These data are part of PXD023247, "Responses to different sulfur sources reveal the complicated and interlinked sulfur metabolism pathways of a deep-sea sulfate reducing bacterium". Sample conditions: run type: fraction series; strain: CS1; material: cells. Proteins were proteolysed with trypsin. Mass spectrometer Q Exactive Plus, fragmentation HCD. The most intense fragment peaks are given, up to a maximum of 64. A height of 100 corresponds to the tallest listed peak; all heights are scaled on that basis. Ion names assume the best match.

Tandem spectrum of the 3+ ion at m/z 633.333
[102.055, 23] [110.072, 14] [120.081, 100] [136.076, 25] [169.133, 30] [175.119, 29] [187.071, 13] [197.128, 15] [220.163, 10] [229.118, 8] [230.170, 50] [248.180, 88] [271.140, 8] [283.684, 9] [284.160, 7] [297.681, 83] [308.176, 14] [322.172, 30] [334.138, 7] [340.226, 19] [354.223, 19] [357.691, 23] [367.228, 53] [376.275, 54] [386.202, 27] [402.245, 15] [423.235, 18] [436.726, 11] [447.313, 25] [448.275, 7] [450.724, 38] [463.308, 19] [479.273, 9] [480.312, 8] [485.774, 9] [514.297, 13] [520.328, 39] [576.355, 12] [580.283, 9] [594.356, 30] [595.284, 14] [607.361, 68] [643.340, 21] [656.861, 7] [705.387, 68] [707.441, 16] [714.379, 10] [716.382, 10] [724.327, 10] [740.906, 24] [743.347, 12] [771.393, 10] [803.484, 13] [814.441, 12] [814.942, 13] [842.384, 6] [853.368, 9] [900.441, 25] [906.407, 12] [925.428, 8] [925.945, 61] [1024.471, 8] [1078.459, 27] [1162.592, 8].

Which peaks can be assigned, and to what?
175.119: y1; 580.283: y4; 743.347: y5; 906.407: y6; 1078.459: y8; 367.228: b1; 480.312: b2; 594.356: b3; 297.681: b3^2; 707.441: b4; 354.223: b4^2; 110.072: immonium H; 136.076: immonium Y; 230.170: tag ion

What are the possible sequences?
{"[TMT6plex]-HINILGDYYNYQR": 0.99}

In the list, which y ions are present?
y1, y4, y5, y6 and y8.

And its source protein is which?
Copper resistance system multicopper oxidase (E8L03_02415, A0ABX6NDL7), residues 195 to 207.

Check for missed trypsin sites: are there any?
Count: 0.

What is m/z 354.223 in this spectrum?
The signal at m/z 354.223 is annotated b4^2: the first 4 residues (HINI), charge 2+.